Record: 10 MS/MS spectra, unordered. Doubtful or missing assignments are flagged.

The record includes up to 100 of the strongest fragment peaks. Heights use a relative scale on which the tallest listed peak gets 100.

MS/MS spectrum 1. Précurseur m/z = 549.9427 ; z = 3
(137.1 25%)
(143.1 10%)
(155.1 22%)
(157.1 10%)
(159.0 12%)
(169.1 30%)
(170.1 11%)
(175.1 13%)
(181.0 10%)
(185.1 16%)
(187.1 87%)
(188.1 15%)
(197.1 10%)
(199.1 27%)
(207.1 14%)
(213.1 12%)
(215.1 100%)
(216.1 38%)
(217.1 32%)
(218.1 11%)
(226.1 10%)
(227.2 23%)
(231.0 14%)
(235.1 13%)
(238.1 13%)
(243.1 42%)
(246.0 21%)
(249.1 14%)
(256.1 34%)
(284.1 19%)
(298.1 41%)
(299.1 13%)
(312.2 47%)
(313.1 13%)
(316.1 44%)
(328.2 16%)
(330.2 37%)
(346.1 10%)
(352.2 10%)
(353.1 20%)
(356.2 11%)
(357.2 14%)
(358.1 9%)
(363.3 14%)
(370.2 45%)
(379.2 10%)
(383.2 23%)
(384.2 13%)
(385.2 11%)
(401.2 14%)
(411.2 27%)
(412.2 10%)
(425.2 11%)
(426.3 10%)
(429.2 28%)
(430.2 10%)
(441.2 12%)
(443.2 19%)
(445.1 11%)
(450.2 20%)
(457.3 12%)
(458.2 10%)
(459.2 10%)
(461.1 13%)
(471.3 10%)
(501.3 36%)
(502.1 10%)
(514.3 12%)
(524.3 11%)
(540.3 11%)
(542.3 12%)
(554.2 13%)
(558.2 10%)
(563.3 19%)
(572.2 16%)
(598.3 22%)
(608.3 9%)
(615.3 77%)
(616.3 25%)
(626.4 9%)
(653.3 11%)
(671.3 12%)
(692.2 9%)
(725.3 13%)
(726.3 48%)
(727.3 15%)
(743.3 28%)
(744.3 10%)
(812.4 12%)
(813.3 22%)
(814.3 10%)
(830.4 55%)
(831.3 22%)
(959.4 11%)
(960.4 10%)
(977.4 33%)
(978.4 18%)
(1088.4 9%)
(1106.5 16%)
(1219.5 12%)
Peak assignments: [(155.1, "y1"), (256.1, "y2"), (370.2, "y3"), (501.3, "y4"), (615.3, "y5"), (743.3, "y6"), (830.4, "y7"), (977.4, "y8"), (1106.5, "y9"), (554.2, "y9++"), (1219.5, "y10"), (215.1, "b2"), (316.1, "b3"), (429.2, "b4"), (542.3, "b5"), (671.3, "b6"), (137.1, "y1-H2O"), (238.1, "y2-H2O"), (352.2, "y3-H2O"), (353.1, "y3-NH3"), (598.3, "y5-NH3"), (725.3, "y6-H2O"), (726.3, "y6-NH3"), (298.1, "b3-H2O"), (411.2, "b4-H2O"), (524.3, "b5-H2O"), (653.3, "b6-H2O"), (187.1, "a2"), (514.3, "a5"), (412.2, "b4-H2O isotope"), (430.2, "b4 isotope"), (502.1, "y4 isotope"), (616.3, "y5 isotope"), (727.3, "y6-NH3 isotope"), (744.3, "y6 isotope"), (831.3, "y7 isotope"), (978.4, "y8 isotope")]
Candidates: {"VDTILEFSQNMNTK[+8.0142]": "99%"}
Modified residues: a heavy SILAC label on K14; From protein: Exportin-1 (XPO1, O14980); Stretches of unproven order: V1-D2

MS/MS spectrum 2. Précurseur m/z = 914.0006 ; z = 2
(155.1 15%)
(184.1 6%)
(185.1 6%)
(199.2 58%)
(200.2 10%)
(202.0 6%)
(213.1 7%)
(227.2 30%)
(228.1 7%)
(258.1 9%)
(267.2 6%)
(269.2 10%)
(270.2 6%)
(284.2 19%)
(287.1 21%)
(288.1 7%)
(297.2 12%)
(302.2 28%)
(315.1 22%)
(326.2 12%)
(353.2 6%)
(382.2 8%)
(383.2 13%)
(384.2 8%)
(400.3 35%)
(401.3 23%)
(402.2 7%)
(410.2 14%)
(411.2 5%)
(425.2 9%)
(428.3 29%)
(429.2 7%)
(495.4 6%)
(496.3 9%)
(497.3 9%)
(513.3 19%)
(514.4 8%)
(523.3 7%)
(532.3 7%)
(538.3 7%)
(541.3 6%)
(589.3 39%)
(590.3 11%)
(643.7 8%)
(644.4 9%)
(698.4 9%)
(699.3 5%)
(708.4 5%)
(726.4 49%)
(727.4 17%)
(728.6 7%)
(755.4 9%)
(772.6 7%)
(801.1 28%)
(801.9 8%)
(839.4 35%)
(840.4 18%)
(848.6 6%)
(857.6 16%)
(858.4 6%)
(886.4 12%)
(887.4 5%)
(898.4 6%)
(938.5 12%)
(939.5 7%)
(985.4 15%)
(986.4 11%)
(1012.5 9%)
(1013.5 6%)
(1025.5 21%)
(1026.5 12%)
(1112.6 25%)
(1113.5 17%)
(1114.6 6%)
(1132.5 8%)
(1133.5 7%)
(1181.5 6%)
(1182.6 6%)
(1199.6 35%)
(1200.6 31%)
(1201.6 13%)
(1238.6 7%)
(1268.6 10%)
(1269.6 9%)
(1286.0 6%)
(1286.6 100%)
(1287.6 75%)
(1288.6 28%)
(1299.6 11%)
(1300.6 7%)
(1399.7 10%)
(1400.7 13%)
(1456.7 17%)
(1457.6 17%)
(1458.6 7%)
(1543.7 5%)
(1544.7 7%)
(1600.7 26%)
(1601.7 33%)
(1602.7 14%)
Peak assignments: [(155.1, "y1"), (302.2, "y2"), (401.3, "y3"), (532.3, "y4"), (589.3, "y5"), (726.4, "y6"), (839.4, "y7"), (938.5, "y8"), (1025.5, "y9"), (1112.6, "y10"), (1199.6, "y11"), (1286.6, "y12"), (1399.7, "y13"), (1456.7, "y14"), (1543.7, "y15"), (1600.7, "y16"), (801.1, "y16++"), (857.6, "y17++"), (227.2, "b2"), (284.2, "b3"), (428.3, "b5"), (541.3, "b6"), (1238.6, "b13"), (383.2, "y3-H2O"), (708.4, "y6-H2O"), (1181.5, "y11-H2O"), (1268.6, "y12-H2O"), (353.2, "b4-H2O"), (410.2, "b5-H2O"), (523.3, "b6-H2O"), (698.4, "b8-NH3"), (199.2, "a2"), (400.3, "a5"), (513.3, "a6 or y9++"), (402.2, "y3 isotope"), (429.2, "b5 isotope"), (590.3, "y5 isotope"), (727.4, "y6 isotope"), (840.4, "y7 isotope"), (939.5, "y8 isotope"), (1026.5, "y9 isotope"), (1113.5, "y10 isotope"), (1200.6, "y11 isotope"), (1269.6, "y12-H2O isotope"), (1287.6, "y12 isotope"), (1457.6, "y14 isotope"), (1601.7, "y16 isotope")]
Candidates: {"ILGSGISSSSVLHGMVFK[+8.0142]": "99%"}
Modified residues: a heavy SILAC label on K18; From protein: T-complex protein 1 subunit theta (CCT8, P50990); Stretches of unproven order: none

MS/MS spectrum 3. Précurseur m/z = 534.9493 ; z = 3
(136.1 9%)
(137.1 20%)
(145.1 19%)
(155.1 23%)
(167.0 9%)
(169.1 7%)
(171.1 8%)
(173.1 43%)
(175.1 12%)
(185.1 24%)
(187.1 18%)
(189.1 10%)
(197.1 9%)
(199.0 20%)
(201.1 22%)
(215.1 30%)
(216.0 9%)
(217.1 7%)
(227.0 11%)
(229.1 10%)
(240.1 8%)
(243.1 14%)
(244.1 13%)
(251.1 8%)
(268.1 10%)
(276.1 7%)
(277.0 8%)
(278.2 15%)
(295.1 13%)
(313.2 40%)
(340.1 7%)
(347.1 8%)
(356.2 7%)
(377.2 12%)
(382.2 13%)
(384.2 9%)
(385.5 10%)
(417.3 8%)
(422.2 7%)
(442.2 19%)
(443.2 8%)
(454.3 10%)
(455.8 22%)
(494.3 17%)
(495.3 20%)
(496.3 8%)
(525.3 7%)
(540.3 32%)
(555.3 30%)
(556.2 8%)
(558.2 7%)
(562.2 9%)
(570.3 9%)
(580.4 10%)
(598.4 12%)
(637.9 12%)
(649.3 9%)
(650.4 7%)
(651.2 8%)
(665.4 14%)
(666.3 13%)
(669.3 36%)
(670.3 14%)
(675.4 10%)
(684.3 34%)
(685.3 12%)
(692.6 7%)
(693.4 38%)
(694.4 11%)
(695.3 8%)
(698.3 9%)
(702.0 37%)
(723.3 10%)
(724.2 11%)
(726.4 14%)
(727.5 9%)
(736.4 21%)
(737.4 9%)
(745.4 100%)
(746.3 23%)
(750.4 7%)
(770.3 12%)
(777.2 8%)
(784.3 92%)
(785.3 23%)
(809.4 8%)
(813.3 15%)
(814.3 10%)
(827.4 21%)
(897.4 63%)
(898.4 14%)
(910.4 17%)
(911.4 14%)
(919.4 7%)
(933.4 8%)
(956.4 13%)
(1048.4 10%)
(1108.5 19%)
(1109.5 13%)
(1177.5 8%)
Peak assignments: [(185.1, "y1"), (313.2, "y2"), (442.2, "y3"), (555.3, "y4"), (278.2, "y4++"), (684.3, "y5"), (813.3, "y6"), (910.4, "y7"), (455.8, "y7++"), (1108.5, "y9"), (637.9, "y10++"), (702.0, "y11++"), (745.4, "y12++"), (201.1, "b2"), (495.3, "b4"), (693.4, "b6"), (347.1, "b6++"), (919.4, "b8"), (1048.4, "b9"), (167.0, "y1-H2O"), (295.1, "y2-H2O"), (675.4, "b6-H2O"), (173.1, "a2"), (443.2, "y3 isotope"), (496.3, "b4 isotope"), (556.2, "y4 isotope"), (685.3, "y5 isotope"), (694.4, "b6 isotope"), (814.3, "y6 isotope"), (1109.5, "y9 isotope")]
Candidates: {"LSQR[+10.0083]PTPEELEQR[+10.0083]": "99%"}
Modified residues: a heavy SILAC label on R4 and a heavy SILAC label on R13; From protein: Phosphatase and actin regulator 4 (PHACTR4, Q8IZ21); Stretches of unproven order: P5-T6

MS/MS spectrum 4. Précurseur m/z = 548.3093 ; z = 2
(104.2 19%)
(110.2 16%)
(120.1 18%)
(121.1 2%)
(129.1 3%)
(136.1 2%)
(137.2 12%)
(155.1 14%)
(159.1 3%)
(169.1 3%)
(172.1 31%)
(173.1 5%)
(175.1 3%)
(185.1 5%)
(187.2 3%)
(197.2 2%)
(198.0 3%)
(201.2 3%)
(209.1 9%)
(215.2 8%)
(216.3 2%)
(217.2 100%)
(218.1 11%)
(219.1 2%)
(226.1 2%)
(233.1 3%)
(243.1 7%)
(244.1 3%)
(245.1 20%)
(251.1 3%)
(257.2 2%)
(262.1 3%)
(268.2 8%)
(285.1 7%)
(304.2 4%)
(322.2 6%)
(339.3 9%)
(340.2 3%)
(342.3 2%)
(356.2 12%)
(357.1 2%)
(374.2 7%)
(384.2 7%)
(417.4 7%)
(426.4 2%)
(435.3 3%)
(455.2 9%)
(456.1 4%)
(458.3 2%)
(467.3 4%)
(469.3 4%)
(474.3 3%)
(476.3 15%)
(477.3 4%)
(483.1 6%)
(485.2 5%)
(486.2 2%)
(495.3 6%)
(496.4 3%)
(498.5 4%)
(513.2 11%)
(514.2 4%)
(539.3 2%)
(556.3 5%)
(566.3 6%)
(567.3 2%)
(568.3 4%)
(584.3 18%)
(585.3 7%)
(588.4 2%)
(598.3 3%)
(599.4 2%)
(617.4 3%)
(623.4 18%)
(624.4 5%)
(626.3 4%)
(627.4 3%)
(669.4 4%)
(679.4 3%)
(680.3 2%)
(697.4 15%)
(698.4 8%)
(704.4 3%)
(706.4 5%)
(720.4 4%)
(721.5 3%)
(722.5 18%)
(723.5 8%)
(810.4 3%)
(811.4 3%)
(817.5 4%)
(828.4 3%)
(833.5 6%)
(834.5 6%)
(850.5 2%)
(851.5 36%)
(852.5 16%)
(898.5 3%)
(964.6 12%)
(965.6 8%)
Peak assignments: [(155.1, "y1"), (268.2, "y2"), (339.3, "y3"), (476.3, "y4"), (623.4, "y5"), (722.5, "y6"), (851.5, "y7"), (964.6, "y8"), (245.1, "b2"), (374.2, "b3"), (828.4, "b7"), (137.2, "y1-H2O"), (251.1, "y2-NH3"), (833.5, "y7-H2O"), (834.5, "y7-NH3"), (356.2, "b3-H2O"), (455.2, "b4-H2O"), (810.4, "b7-H2O"), (217.2, "a2"), (110.2, "Imm-H"), (120.1, "Imm-F"), (357.1, "b3-H2O isotope"), (456.1, "b4-H2O isotope"), (477.3, "y4 isotope"), (624.4, "y5 isotope"), (723.5, "y6 isotope"), (852.5, "y7 isotope"), (965.6, "y8 isotope")]
Candidates: {"MLEVFHAIK[+8.0142]": "99%"}
Modified residues: a heavy SILAC label on K9; From protein: Coatomer subunit beta (COPB1, P53618); Stretches of unproven order: none

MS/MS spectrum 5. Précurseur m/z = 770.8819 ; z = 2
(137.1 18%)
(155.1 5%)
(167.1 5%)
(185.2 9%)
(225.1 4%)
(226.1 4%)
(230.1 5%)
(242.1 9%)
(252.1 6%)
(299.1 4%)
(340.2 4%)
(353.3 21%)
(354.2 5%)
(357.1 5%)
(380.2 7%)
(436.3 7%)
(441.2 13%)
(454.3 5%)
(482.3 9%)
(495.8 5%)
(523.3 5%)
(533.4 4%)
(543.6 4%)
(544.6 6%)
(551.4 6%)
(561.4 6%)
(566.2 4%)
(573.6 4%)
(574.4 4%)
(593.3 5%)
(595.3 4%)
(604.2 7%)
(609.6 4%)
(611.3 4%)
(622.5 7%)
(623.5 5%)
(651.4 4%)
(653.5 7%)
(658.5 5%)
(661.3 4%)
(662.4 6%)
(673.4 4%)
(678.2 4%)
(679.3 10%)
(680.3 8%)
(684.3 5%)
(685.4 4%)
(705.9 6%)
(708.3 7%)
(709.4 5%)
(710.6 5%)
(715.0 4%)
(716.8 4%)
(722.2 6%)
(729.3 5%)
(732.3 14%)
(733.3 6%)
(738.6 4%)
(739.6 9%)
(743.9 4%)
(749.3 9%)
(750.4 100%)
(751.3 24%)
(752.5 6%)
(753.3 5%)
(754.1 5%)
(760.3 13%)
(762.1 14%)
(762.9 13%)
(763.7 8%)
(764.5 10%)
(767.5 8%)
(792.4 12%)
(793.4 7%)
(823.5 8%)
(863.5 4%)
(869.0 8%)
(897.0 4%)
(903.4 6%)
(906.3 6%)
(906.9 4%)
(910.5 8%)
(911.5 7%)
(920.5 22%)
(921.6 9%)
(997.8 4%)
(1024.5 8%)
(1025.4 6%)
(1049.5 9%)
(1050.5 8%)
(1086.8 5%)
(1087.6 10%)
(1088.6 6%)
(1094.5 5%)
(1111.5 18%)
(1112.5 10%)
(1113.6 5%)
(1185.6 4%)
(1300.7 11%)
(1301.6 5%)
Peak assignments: -
Candidates: not identified

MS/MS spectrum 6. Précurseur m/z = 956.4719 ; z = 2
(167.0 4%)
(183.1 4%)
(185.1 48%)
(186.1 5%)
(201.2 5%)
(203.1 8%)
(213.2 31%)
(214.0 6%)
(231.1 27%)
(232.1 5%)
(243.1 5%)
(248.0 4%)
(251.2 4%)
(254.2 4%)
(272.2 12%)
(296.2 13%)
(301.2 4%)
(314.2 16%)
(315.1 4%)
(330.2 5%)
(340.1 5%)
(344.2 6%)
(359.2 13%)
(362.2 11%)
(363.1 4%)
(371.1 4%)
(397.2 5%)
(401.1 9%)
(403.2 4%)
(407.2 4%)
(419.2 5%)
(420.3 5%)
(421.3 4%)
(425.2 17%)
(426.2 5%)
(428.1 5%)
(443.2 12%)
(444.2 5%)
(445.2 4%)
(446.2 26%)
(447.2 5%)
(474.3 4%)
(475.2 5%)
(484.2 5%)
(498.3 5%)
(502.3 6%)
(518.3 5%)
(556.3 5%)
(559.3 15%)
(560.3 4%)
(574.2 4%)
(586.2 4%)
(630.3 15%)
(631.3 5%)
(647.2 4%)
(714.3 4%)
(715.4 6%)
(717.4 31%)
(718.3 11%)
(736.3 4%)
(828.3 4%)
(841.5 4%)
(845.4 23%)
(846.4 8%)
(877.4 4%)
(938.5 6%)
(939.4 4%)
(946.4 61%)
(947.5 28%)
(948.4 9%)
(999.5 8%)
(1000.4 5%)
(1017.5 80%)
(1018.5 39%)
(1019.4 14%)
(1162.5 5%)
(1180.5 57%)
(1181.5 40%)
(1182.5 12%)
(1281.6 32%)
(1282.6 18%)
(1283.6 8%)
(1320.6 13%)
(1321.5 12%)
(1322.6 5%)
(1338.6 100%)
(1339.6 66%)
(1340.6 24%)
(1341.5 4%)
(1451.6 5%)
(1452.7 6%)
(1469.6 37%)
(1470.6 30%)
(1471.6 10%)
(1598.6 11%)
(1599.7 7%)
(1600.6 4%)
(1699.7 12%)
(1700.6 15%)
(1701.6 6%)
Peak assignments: [(272.2, "y2"), (359.2, "y3"), (446.2, "y4"), (559.3, "y5"), (630.3, "y6"), (717.4, "y7"), (845.4, "y8"), (946.4, "y9"), (1017.5, "y10"), (1180.5, "y11"), (1281.6, "y12"), (1338.6, "y13"), (1469.6, "y14"), (1598.6, "y15"), (1699.7, "y16"), (213.2, "b2"), (314.2, "b3"), (443.2, "b4"), (574.2, "b5"), (1282.6, "b12"), (167.0, "y1-H2O"), (254.2, "y2-H2O"), (428.1, "y4-H2O"), (828.3, "y8-NH3"), (999.5, "y10-H2O"), (1162.5, "y11-H2O"), (1320.6, "y13-H2O"), (1451.6, "y14-H2O"), (1452.7, "y14-NH3"), (296.2, "b3-H2O"), (425.2, "b4-H2O"), (556.3, "b5-H2O"), (714.3, "b7-H2O"), (877.4, "b8-H2O"), (938.5, "a9"), (185.1, "y1 or a2"), (447.2, "y4 isotope"), (560.3, "y5 isotope"), (718.3, "y7 isotope"), (846.4, "y8 isotope"), (1018.5, "y10 isotope"), (1181.5, "y11 isotope"), (1283.6, "b12 isotope"), (1339.6, "y13 isotope"), (1470.6, "y14 isotope"), (1599.7, "y15 isotope"), (1700.6, "y16 isotope")]
Candidates: {"LVTEMGTYATQSALSSSR[+10.0083]": "99%"}
Modified residues: a heavy SILAC label on R18; From protein: Coatomer subunit beta (COPB1, P53618); Stretches of unproven order: L1-V2, S17-R18

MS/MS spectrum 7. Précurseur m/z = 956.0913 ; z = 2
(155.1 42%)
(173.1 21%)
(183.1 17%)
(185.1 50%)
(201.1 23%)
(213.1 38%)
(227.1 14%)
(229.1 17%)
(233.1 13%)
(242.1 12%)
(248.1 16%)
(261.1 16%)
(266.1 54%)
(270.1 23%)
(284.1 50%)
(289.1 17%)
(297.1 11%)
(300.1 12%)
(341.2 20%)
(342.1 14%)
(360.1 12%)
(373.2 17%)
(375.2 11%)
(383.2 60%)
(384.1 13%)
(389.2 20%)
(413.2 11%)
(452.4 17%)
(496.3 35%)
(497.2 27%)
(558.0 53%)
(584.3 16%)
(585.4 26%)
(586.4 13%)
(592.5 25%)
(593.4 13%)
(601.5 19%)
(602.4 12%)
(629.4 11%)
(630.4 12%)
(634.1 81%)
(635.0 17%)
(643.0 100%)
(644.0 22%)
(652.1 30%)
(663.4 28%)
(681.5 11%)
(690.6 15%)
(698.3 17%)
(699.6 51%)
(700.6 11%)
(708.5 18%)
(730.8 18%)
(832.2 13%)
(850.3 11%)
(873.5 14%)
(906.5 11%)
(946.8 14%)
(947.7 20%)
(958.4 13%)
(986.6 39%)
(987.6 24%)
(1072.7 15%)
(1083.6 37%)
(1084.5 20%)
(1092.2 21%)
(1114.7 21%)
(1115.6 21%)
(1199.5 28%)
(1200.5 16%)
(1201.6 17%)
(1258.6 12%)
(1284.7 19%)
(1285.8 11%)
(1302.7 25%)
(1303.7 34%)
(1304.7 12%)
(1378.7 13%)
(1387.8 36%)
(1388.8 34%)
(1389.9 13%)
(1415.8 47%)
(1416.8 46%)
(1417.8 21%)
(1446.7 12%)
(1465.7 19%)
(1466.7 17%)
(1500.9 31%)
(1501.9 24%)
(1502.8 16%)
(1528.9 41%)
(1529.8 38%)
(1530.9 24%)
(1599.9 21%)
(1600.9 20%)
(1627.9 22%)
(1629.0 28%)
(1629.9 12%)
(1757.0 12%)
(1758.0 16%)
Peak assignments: [(155.1, "y1"), (284.1, "y2"), (383.2, "y3"), (496.3, "y4"), (906.5, "y16++"), (213.1, "b2"), (270.1, "b3"), (497.2, "b5"), (663.4, "b6"), (873.5, "b8"), (986.6, "b9"), (1114.7, "b10"), (558.0, "b10++"), (1201.6, "b11"), (601.5, "b11++"), (1302.7, "b12"), (652.1, "b12++"), (1415.8, "b13"), (1528.9, "b14"), (1627.9, "b15"), (1757.0, "b16"), (266.1, "y2-H2O"), (1284.7, "b12-H2O"), (185.1, "a2"), (242.1, "a3"), (341.2, "a4"), (384.1, "y3 isotope"), (987.6, "b9 isotope"), (1285.8, "b12-H2O isotope"), (1416.8, "b13 isotope"), (1529.8, "b14 isotope")]
Candidates: {"VLGVQR[+10.0083]PLLQSTIIVEK[+8.0142]": "99%"}
Modified residues: a heavy SILAC label on R6 and a heavy SILAC label on K17; From protein: Exocyst complex component 4 (EXOC4, Q96A65); Stretches of unproven order: V4-Q5, P7-L8

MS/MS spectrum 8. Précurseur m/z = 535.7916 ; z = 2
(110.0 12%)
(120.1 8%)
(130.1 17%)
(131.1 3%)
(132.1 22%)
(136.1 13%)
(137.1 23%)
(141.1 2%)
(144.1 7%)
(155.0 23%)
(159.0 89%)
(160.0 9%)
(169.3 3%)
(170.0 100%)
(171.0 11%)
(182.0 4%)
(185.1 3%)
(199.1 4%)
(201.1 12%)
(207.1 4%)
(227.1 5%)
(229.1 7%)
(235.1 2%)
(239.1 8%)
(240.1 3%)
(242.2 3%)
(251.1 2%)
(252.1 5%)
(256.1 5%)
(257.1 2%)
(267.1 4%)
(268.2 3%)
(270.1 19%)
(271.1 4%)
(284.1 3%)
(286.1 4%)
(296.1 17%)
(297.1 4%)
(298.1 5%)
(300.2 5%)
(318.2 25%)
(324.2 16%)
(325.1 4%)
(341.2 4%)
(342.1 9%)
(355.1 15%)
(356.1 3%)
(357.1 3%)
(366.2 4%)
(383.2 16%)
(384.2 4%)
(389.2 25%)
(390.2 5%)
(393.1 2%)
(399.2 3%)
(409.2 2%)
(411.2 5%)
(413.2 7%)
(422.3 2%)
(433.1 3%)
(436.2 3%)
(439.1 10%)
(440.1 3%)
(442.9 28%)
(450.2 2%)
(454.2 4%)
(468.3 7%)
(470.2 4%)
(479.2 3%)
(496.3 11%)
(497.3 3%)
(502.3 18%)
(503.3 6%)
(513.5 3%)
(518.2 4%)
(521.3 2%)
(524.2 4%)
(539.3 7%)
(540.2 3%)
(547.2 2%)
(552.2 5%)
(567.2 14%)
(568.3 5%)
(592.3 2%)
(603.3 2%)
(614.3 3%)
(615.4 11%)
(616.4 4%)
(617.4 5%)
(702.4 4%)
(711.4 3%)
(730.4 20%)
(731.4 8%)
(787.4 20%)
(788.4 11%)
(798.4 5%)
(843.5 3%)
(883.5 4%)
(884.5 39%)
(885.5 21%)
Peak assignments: [(155.0, "y1"), (318.2, "y2"), (389.2, "y3"), (502.3, "y4"), (615.4, "y5"), (730.4, "y6"), (787.4, "y7"), (884.5, "y8"), (442.9, "y8++"), (284.1, "b2"), (341.2, "b3"), (137.1, "y1-H2O"), (300.2, "y2-H2O"), (324.2, "b3-NH3"), (256.1, "a2"), (136.1, "Imm-Y"), (390.2, "y3 isotope"), (503.3, "y4 isotope"), (616.4, "y5 isotope"), (731.4, "y6 isotope"), (788.4, "y7 isotope"), (885.5, "y8 isotope")]
Candidates: {"WPGDILAYK[+8.0142]": "99%"}
Modified residues: a heavy SILAC label on K9; From protein: ATP-binding cassette sub-family F member 2 (ABCF2, Q9UG63); Stretches of unproven order: none

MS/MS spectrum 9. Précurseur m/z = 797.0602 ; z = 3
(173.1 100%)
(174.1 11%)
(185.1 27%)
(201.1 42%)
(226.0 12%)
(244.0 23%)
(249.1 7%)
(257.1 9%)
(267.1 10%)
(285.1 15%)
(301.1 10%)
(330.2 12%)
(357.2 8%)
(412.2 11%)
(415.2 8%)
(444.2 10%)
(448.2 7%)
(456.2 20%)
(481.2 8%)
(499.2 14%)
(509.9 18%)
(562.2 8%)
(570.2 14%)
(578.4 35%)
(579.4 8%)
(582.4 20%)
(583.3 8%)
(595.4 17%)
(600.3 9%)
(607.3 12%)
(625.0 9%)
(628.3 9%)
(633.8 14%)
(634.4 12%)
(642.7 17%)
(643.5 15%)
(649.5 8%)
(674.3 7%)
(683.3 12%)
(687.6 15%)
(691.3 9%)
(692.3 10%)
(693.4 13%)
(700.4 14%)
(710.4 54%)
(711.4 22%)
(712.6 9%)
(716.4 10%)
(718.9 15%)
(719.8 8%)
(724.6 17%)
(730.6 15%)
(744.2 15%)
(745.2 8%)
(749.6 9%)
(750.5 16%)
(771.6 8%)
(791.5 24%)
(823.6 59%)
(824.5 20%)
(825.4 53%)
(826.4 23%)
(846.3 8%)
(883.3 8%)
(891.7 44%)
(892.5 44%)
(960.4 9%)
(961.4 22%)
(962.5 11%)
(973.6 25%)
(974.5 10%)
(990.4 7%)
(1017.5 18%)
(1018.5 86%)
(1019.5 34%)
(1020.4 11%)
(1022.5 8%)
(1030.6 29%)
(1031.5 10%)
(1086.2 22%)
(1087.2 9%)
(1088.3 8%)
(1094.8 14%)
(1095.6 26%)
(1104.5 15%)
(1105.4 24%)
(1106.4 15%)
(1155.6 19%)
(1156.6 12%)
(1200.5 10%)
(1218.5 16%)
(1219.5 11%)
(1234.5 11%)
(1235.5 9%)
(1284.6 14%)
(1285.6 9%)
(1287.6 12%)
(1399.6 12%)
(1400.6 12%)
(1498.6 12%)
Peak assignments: [(185.1, "y1"), (412.2, "y3"), (582.4, "y5"), (710.4, "y6"), (825.4, "y7"), (961.4, "y8"), (1018.5, "y9"), (509.9, "y9++"), (1155.6, "y10"), (578.4, "y10++"), (1284.6, "y11"), (1399.6, "y12"), (700.4, "y12++"), (823.6, "y14++"), (891.7, "y15++"), (973.6, "y16++"), (649.5, "y16+++"), (1030.6, "y17++"), (201.1, "b2"), (330.2, "b3"), (444.2, "b4"), (607.3, "b5"), (744.2, "b6"), (990.4, "b8"), (1105.4, "b9"), (1234.5, "b10"), (693.4, "y6-NH3"), (173.1, "a2"), (583.3, "y5 isotope"), (711.4, "y6 isotope"), (745.2, "b6 isotope"), (826.4, "y7 isotope"), (962.5, "y8 isotope"), (1019.5, "y9 isotope"), (1106.4, "b9 isotope"), (1156.6, "y10 isotope"), (1235.5, "b10 isotope"), (1285.6, "y11 isotope"), (1400.6, "y12 isotope")]
Candidates: {"SLENYHFVDEHGK[+8.0142]DQGINIR[+10.0083]": "99%"}
Modified residues: a heavy SILAC label on K13 and a heavy SILAC label on R20; From protein: Clathrin interactor 1 (CLINT1, Q14677); Stretches of unproven order: S1-L2, F7-V8, G16-I17, N18-I19

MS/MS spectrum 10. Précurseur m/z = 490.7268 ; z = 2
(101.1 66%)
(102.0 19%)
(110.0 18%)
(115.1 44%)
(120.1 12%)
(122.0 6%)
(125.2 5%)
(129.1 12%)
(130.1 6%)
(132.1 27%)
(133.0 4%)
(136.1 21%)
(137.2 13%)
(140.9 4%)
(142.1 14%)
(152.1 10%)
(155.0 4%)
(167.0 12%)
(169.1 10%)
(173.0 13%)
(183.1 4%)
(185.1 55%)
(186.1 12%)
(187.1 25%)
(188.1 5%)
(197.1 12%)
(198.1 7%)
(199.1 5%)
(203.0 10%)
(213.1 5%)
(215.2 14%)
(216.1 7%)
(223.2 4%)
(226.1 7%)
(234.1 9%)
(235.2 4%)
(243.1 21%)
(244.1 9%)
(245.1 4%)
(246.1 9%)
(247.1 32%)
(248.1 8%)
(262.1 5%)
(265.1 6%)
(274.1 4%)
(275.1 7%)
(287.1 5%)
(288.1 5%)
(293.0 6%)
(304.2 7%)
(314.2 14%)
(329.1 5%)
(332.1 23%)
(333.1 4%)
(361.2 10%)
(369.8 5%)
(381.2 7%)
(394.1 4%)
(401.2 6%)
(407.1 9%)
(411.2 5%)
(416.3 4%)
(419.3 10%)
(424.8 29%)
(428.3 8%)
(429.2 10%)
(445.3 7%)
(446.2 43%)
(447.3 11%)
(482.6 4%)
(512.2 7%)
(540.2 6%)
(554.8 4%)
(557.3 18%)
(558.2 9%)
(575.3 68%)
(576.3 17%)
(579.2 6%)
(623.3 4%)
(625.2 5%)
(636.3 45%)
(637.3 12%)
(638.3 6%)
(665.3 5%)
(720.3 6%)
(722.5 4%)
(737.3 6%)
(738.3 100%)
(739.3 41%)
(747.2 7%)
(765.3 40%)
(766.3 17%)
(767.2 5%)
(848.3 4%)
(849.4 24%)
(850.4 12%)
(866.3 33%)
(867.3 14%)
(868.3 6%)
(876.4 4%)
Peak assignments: [(185.1, "y1"), (332.1, "y2"), (446.2, "y3"), (575.3, "y4"), (738.3, "y5"), (866.3, "y6"), (115.1, "b2"), (243.1, "b3"), (167.0, "y1-H2O"), (314.2, "y2-H2O"), (428.3, "y3-H2O"), (429.2, "y3-NH3"), (557.3, "y4-H2O"), (720.3, "y5-H2O"), (848.3, "y6-H2O"), (849.4, "y6-NH3"), (226.1, "b3-NH3"), (215.2, "a3"), (120.1, "Imm-F"), (136.1, "Imm-Y"), (447.3, "y3 isotope"), (576.3, "y4 isotope"), (739.3, "y5 isotope"), (850.4, "y6-NH3 isotope"), (867.3, "y6 isotope")]
Candidates: {"GGQYENFR[+10.0083]": "99%"}
Modified residues: a heavy SILAC label on R8; From protein: Zinc finger CCCH domain-containing protein 18 (ZC3H18, Q86VM9); Stretches of unproven order: none

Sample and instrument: Derived from Homo sapiens. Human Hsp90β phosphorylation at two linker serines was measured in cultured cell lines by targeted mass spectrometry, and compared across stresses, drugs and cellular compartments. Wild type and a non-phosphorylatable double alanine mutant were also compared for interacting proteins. Measured on Orbitrap Fusion. Fragment masses are of low resolution, good to about 0.5 m/z.